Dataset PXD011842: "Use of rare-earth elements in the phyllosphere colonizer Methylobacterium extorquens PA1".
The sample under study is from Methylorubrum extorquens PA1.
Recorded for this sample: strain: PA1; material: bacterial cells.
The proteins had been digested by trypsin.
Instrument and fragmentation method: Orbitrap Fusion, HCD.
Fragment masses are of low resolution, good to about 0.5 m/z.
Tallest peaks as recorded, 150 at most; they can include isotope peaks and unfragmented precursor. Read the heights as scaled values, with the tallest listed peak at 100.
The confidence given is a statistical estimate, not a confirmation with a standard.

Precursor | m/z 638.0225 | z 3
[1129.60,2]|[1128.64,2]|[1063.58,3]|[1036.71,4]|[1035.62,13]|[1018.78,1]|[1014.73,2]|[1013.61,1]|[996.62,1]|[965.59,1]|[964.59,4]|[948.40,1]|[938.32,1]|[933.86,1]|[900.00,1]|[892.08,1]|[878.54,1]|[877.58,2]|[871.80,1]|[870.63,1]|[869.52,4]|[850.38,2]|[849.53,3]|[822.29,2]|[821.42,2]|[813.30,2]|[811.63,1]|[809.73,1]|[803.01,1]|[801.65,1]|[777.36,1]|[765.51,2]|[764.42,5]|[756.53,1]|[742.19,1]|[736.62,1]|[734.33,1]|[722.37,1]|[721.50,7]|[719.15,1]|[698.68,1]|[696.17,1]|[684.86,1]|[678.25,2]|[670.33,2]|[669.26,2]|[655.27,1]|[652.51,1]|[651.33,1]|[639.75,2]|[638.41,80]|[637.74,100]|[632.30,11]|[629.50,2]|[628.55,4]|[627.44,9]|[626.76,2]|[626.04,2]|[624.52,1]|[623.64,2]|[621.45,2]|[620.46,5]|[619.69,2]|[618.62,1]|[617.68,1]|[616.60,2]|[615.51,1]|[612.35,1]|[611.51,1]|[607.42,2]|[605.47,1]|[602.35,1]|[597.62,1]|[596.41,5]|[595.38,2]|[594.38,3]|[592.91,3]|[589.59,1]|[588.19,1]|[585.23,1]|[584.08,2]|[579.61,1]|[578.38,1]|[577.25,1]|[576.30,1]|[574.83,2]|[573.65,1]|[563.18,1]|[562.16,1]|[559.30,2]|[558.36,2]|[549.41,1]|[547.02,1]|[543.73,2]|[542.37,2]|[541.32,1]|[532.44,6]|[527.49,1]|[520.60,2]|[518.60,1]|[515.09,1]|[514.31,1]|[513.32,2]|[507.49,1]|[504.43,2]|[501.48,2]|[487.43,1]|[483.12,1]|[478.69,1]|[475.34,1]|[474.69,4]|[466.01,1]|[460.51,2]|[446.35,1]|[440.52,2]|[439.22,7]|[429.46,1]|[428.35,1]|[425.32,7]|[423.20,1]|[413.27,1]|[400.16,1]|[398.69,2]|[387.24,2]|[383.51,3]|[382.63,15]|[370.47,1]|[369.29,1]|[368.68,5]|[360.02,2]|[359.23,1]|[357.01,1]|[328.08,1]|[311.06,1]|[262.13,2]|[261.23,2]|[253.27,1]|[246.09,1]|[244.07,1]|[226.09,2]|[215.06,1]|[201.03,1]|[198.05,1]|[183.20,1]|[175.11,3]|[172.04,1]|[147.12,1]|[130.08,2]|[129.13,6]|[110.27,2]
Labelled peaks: 175.11 = y1 +R, 359.23 = y3 +LA, 487.43 = y4 +Q, 558.36 = y5 +A, 721.50 = y6 +Y, 849.53 = y7 +K, 425.32 = y7^2, 964.59 = y8 +D, 1035.62 = y9 +A, 574.83 = y10^2 +I, 900.00 = y16^2, 428.35 = b4, 627.44 = b6 +AQ, 764.42 = b7 +H, 382.63 = b7^2, 877.58 = b8 +I, 439.22 = b8^2, 1063.58 = b10 +AD, 532.44 = b10^2, 596.41 = b11^2 +K, 869.52 = b16^2, 541.32 = y5-17, 632.30 = p-18^3, 110.27 = immonium H, 628.55 = b6 13C, 722.37 = y6 13C, 765.51 = b7 13C, 850.38 = y7 13C, 878.54 = b8 13C, 965.59 = y8 13C, 1036.71 = y9 13C
Plausible peptides:
1. IRGTAQHIADKYAQLAR (confidence 0.99)
Theoretical neutral mass: 1911.0439 Da
Error: +0.9 ppm
Cleavages seen: 12 of 16
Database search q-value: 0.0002
Precursor neutral mass: 1911.046 Da
Order not shown by the fragments: R2-T4, A5-Q6, L15-A16